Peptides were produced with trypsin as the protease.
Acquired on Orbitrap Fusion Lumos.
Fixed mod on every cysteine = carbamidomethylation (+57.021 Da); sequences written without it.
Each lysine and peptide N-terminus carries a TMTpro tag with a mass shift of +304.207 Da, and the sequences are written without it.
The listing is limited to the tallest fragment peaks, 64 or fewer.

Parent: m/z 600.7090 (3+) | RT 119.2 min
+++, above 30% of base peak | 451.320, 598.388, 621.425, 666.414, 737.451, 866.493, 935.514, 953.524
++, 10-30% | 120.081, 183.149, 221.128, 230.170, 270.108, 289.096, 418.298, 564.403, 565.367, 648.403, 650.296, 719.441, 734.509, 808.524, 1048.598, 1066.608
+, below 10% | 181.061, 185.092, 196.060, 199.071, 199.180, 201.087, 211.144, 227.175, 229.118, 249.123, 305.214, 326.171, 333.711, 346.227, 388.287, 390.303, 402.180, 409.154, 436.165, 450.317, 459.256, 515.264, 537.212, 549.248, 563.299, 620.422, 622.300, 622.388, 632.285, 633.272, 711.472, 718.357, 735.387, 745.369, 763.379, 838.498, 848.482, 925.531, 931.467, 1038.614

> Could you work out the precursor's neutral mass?
The value is 1799.105 Da, the product of (m/z − 1.00728) and 3.

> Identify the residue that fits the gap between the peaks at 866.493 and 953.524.
Taking the difference yields 87.031, in agreement with serine (S), residue mass 87.032.

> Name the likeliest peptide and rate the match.
1. LFTAESLIGLK - 99%

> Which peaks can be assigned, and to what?
- 120.08: F immonium
- 199.18: internal LI-CO
- 201.09: internal AE
- 221.13: internal FT-CO
- 227.18: internal LI
- 249.12: internal FT
- 305.21: whole tag
- 390.30: a1
- 418.30: b1
- 451.32: y1
- 564.40: y2
- 565.37: b2
- 621.43: y3
- 648.40: b3-H2O
- 666.41: b3
- 719.44: b4-H2O
- 734.51: y4
- 737.45: b4
- 838.50: a5
- 848.48: b5-H2O
- 866.49: b5
- 925.53: a6
- 935.51: b6-H2O
- 953.52: b6
- 1038.61: a7
- 1048.60: b7-H2O
- 1066.61: b7